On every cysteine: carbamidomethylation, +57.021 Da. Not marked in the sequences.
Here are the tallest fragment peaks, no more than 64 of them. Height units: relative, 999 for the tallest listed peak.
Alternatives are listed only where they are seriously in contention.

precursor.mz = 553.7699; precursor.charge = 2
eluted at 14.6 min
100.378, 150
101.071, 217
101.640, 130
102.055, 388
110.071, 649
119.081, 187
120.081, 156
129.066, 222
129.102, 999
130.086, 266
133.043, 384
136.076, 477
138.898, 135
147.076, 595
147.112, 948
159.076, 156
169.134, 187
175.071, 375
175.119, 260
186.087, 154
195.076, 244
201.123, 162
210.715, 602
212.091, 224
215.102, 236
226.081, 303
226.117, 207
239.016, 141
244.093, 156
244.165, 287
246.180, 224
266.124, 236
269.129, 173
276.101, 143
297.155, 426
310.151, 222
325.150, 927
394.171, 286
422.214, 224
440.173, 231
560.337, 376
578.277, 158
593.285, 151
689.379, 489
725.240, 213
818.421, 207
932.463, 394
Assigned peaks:
147.11: y1+ +K
246.18: y2+ +V
560.34: y5+ +SNL
689.38: y6+ +E
818.42: y7+ +E
932.46: y8+ +N
175.07: b2+ +SS
129.10: y1-H2O+
130.09: y1-NH3+
147.08: a2+
102.06: Imm-E
First choice: SSNEESNLVK 99%
Chemical formula: C44H75N13O20
Monoisotopic mass: 1105.5251 Da
Error: +0.1 ppm
Explained intensity: 36%
Cleavages seen: 6 of 9
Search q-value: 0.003
Source protein: Ubiquitin carboxyl-terminal hydrolase (LOC116299703, A0A6P8IAP9)
Precursor neutral mass: 1105.525 Da

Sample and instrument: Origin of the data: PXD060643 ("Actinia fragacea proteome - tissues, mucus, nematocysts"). The specimen is from Actinia fragacea. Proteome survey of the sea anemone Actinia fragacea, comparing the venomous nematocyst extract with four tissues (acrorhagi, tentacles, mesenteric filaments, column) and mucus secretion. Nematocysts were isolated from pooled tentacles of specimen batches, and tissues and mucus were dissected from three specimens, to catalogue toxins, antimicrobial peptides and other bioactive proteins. Proteolysis was carried out with trypsin. The mass spectrometer used was Q Exactive HF, with HCD as the fragmentation method.